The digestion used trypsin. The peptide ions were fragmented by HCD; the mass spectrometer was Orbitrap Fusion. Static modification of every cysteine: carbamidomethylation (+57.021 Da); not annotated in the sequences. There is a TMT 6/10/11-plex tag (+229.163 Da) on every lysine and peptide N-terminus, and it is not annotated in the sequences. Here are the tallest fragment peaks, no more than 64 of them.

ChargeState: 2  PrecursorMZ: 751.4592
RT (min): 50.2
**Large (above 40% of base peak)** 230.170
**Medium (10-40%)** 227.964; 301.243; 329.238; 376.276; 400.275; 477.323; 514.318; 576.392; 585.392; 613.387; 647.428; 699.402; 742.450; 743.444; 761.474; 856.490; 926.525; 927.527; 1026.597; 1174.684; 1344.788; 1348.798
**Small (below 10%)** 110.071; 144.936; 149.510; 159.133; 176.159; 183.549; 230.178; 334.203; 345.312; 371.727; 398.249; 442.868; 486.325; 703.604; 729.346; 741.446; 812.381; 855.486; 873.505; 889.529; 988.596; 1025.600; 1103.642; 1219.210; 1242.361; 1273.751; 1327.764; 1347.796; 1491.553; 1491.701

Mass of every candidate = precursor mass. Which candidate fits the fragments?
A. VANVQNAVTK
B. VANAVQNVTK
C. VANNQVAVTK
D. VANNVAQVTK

A, peptide VANVQNAVTK. Matched b and y ions per candidate: 15 for A, 9 for B, 11 for C and 9 for D.

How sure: confident, 99%
What each peak is:
- 230.170: cleaved tag
- 301.243: a1
- 329.238: b1
- 376.276: y1
- 400.275: b2
- 477.323: y2
- 486.325: a3
- 514.318: b3
- 576.392: y3
- 585.392: a4
- 613.387: b4
- 647.428: y4
- 741.446: b5
- 742.450: parent-H2O++
- 761.474: y5
- 855.486: b6
- 889.529: y6
- 926.525: b7
- 988.596: y7
- 1025.600: b8